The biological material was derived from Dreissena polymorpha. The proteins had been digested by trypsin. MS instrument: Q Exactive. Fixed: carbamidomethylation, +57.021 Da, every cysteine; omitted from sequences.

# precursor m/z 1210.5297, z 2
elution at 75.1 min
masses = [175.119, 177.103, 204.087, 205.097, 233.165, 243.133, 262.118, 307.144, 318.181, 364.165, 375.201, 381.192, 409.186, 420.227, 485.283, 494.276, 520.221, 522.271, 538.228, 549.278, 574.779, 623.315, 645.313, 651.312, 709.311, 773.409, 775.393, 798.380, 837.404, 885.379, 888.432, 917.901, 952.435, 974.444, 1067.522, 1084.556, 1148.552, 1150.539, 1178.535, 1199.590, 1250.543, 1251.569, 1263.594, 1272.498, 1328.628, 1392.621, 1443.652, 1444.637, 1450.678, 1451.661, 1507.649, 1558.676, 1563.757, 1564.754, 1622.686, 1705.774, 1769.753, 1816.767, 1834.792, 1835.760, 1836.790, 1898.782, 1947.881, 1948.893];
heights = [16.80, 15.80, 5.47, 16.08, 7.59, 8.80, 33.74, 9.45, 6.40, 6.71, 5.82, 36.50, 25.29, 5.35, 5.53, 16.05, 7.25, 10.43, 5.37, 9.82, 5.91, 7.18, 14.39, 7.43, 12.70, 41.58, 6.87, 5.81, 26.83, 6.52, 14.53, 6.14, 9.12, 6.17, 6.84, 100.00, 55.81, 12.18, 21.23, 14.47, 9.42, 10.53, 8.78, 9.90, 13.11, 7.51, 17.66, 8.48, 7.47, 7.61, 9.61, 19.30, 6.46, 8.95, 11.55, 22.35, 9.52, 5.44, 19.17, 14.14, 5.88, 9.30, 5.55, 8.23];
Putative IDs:
#1 GFGFIEFDDEDPVDKCNLM(ox)R: firm
Mass error: -0.5 ppm
Bond coverage: 15 of 19
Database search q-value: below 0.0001
Species: Dreissena polymorpha
Matched peaks: 1084.556 -> y9-CH4SO; 1148.552 -> y9; 773.409 -> y6-CH4SO; 381.192 -> a4; 262.118 -> b3; 837.404 -> y6; 409.186 -> b4; 1178.535 -> prec-CH4SO++; 1558.676 -> y13-CH4SO; 1834.792 -> y15-CH4SO; 1443.652 -> y12-CH4SO; 175.119 -> y1; 205.097 -> b2; 494.276 -> a5; 177.103 -> a2; 888.432 -> y7-CH4SO; 645.313 -> y5-CH4SO; 1328.628 -> y11-CH4SO; 709.311 -> y5; 1622.686 -> y13; 522.271 -> b5; 1272.498 -> b11; 549.278 -> y4; 1507.649 -> y12; 1769.753 -> y14; 1898.782 -> y15; 952.435 -> y7; 1263.594 -> y10; 1948.893 -> y16-CH4SO iso1; 1392.621 -> y11; 651.312 -> b6; 623.315 -> a6; 885.379 -> y14++; 318.181 -> internal-GFI; 798.380 -> b7; 1947.881 -> y16-CH4SO; 485.283 -> y4-CH4SO